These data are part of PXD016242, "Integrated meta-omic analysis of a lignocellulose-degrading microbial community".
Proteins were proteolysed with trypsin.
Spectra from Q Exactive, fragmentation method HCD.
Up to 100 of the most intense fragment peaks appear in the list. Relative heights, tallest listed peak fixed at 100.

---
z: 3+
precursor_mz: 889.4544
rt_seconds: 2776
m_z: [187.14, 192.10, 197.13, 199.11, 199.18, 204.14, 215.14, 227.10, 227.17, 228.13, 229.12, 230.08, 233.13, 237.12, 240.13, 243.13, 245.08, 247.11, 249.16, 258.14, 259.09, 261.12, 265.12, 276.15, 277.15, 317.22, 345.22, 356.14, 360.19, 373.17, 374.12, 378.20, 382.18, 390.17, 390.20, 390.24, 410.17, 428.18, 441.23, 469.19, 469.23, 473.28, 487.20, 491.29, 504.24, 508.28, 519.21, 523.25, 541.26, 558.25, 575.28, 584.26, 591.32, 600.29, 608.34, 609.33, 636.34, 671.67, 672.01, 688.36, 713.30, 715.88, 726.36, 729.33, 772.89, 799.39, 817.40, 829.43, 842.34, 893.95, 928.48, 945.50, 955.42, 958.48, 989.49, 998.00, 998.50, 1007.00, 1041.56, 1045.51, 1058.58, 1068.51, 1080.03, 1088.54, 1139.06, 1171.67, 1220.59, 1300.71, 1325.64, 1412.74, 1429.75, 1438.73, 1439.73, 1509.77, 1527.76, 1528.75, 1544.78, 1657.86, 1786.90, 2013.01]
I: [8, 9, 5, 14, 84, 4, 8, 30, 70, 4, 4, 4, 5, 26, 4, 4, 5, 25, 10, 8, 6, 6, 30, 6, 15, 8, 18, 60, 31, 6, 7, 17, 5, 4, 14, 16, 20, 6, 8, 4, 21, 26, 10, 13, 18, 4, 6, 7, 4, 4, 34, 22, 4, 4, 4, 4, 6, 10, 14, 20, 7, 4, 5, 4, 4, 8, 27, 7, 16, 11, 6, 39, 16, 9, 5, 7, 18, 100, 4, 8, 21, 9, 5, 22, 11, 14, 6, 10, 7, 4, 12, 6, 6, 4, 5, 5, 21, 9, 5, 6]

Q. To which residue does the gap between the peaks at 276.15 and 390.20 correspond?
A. Gap of 114.05 observed, consistent with residue mass 114.04 for asparagine (N).

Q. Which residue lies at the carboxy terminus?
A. The residue is lysine (K).

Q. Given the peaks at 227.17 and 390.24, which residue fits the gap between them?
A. With a residue mass of 163.06, tyrosine (Y) matches the gap of 163.07.

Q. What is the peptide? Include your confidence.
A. LLYTYPEEIDEELIKEIANNEK, 99%

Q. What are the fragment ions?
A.
PE-CO internal 199.11
a2 199.18
EI-CO internal 215.14
PE internal 227.10
b2 227.17
ID internal 229.12
YP-CO internal 233.13
YT-CO internal 237.12
EI internal 243.13
DE internal 245.08
YT-H2O internal 247.11
LY-CO internal 249.16
y2-H2O 258.14
EE internal 259.09
YP internal 261.12
YT internal 265.12
y2 276.15
LY internal 277.15
PEE internal 356.14
LYT-H2O internal 360.19
y3-NH3 373.17
DEE internal 374.12
LYT internal 378.20
YPE internal 390.17
y3 390.20
b3 390.24
YTY-H2O internal 410.17
YTY internal 428.18
PEEI internal 469.23
b4-H2O 473.28
EEID internal 487.20
b4 491.29
y4 504.24
YPEE internal 519.21
LYTY internal 541.26
y5-NH3 558.25
y5 575.28
PEEID internal 584.26
b5-H2O 636.34
y6 688.36
PEEIDE internal 713.30
y13(2+) 772.89
y7-H2O 799.39
y7 817.40
y14(2+) 829.43
y15(2+) 893.95
y8-NH3 928.48
y8 945.50
y16(2+) 958.48
y17-H2O(2+) 998.00
y17-NH3(2+) 998.50
y17(2+) 1007.00
y9-NH3 1041.56
y9 1058.58
y18-NH3(2+) 1080.03
y18(2+) 1088.54
y10 1171.67
y20(2+) 1220.59
y11 1300.71
y12 1429.75
y13-NH3 1527.76
y13-NH3 isotope 1528.75
y13 1544.78
y14 1657.86
y15 1786.90
y17 2013.01